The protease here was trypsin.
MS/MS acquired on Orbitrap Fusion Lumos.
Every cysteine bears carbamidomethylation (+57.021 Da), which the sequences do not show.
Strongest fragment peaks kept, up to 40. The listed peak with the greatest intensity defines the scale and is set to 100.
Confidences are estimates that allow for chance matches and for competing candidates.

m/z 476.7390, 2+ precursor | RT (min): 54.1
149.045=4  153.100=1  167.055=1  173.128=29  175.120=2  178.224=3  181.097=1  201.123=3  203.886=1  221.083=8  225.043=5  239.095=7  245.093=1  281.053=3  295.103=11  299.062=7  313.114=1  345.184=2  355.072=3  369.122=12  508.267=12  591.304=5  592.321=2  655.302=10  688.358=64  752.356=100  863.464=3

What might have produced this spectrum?
SLPM(+15.99)FWR
ID confidence: fairly confident

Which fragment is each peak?
173.128 -> a(2) | 175.120 -> y(1) | 201.123 -> b(2) | 508.267 -> y(3) | 591.304 -> y(4)-CH4SO | 655.302 -> y(4) | 688.358 -> y(5)-CH4SO | 752.356 -> y(5)

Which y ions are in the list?
y1, y3, y4 and y5.

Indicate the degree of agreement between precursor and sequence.
Theoretical m/z = 476.7391, thus error = -0.2 ppm.

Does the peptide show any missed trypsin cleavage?
None were missed.

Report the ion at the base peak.
mz=752.356; ion=y(5); description=the last 5 residues (PMFWR), charge 1+